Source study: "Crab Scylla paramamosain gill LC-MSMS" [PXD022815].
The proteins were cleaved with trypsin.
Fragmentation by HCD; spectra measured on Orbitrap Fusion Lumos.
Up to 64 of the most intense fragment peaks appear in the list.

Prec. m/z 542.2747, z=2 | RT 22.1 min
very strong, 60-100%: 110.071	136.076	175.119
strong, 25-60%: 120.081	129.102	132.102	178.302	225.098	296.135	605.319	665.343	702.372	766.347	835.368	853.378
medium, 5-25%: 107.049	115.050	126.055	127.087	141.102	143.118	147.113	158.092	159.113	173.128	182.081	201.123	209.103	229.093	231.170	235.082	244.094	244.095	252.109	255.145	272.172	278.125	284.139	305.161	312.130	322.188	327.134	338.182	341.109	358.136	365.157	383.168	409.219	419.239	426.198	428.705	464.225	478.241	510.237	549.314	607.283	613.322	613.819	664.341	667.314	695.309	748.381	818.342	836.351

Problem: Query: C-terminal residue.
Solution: Leucine or isoleucine (L/I).

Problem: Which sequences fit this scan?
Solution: GGNELSHASVL (confidence 99%)

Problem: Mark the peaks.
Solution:
| m/z | ion |
|---|---|
| 110.07 | immonium H |
| 115.05 | b2 |
| 132.10 | y1 |
| 229.09 | b3 |
| 231.17 | y2 |
| 278.13 | internal SHA-H2O |
| 296.14 | internal SHA |
| 338.18 | internal LSH |
| 341.11 | b4-NH3 |
| 358.14 | b4 |
| 383.17 | internal SHAS |
| 409.22 | internal LSHA |
| 667.31 | a7 |
| 695.31 | b7 |
| 766.35 | b8 |
| 835.37 | b9-H2O |
| 836.35 | b9-NH3 |
| 853.38 | b9 |

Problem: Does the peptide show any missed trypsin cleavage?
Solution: None present.